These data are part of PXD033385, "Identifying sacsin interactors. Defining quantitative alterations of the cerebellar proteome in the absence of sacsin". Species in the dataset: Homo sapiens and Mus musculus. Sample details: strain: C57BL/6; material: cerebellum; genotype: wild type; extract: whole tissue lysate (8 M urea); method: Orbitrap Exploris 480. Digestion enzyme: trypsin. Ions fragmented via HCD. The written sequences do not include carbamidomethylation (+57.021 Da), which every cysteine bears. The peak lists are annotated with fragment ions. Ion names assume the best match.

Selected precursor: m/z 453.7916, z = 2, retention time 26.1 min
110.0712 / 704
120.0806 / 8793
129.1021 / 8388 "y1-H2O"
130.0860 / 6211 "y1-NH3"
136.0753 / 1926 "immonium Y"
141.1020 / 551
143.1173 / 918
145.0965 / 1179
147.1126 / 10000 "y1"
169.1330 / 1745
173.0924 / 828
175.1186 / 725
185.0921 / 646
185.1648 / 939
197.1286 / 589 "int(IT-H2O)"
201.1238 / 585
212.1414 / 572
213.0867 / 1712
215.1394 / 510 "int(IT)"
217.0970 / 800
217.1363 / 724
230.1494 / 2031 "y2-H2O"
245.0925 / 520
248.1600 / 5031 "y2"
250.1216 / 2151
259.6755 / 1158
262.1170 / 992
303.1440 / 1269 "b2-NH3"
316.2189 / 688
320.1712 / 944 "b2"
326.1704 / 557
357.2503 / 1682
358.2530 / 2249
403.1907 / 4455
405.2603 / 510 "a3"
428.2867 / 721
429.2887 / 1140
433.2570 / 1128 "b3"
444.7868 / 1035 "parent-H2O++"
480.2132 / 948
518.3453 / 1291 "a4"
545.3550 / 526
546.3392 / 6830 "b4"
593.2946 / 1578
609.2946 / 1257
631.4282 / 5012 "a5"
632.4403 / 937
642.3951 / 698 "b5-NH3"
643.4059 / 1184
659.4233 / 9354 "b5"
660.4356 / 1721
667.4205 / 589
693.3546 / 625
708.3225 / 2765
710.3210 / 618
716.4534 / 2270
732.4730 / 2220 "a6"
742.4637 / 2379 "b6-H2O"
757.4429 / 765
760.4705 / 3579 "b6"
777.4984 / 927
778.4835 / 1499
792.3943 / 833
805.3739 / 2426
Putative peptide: YRILITK
Match confidence: 0.99
Mods: none
Formula: C43H75N11O10
Precursor mass error: -1.3 ppm
Share of listed intensity explained: 55%
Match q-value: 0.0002
Measured neutral mass: 905.569 Da